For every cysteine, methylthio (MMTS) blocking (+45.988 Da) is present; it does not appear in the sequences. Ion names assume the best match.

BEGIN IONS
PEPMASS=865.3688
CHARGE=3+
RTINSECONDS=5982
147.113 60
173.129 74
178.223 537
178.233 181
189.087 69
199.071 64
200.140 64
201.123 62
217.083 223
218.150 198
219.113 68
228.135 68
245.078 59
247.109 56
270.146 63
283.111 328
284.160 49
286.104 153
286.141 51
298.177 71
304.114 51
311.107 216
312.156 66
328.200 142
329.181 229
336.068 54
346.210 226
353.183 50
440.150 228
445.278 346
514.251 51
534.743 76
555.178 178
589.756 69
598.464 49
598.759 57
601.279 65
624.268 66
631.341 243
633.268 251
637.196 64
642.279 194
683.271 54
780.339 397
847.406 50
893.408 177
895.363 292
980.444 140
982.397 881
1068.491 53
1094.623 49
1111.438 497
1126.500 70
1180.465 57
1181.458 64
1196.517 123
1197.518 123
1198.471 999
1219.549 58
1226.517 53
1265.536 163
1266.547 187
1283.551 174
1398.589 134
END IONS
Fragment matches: 147.11 (y1 +K) | 218.15 (y2 +A) | 346.21 (y3 +Q) | 445.28 (y4 +V) | 631.34 (y6 +GE) | 780.34 (y7 +C) | 895.36 (y8 +D) | 982.40 (y9 +S) | 1111.44 (y10 +E) | 1198.47 (y11 +S) | 1398.59 (y13 +SL) | 311.11 (b2 +M[Oxidation]Y) | 440.15 (b3 +E) | 555.18 (b4 +D) | 683.27 (b5 +K) | 893.41 (b7 +PL) | 980.44 (b8 +S) | 1196.52 (b10 +SE) | 598.76 (b10 2+) | 1283.55 (b11 +S) | 642.28 (b11 2+) | 200.14 (y2-H2O) | 201.12 (y2-NH3) | 328.20 (y3-H2O) | 329.18 (y3-NH3) | 1180.47 (y11-H2O) | 1181.46 (y11-NH3) | 247.11 (b2-CH4SO) | 589.76 (b10-H2O 2+) | 1219.55 (b11-CH4SO) | 1265.54 (b11-H2O) | 633.27 (b11-H2O 2+) | 283.11 (a2) | 189.09 (SE-CO internal) | 199.07 (SE-H2O internal) | 217.08 (SE internal) | 228.14 (VQ internal) | 245.08 (ED internal) | 286.10 (SSE-H2O internal) | 286.14 (GEV internal) | 298.18 (PLS internal) | 304.11 (SSE internal) | 336.07 (CGE internal) | 514.25 (PLSSE internal) | 1197.52 (b10 isotope) | 1266.55 (b11-H2O isotope)
Rank 1: M[Oxidation]YEDKPLSSESLSESDCGEVQAK
Assignment confidence: firm
Mods: oxidation on M1 | Theoretical neutral mass: 2593.0870 Da | Bond coverage: 18 of 22 | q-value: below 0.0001 | Protein match: Protein FAM133B (Fam133b, Q9CVI2) | Species: Mus musculus | Measured neutral mass: 2593.085 Da | Order not shown by the fragments: M1-Y2, P6-L7, S9-E10, G18-E19

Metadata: The analysed material came from Mus musculus. The sample: strain: TSGFP trophoblast stem cell line; material: trophoblast stem cells; genotype: Tbl1x-3xFlag overexpression; treatment: PD0325901; dose: 3 µM; extract: anti-FLAG co-immunoprecipitation of nuclear extract, on-bead digest; method: Orbitrap Fusion Lumos. Proteins were subjected to digestion with trypsin. Fragmentation was done with HCD.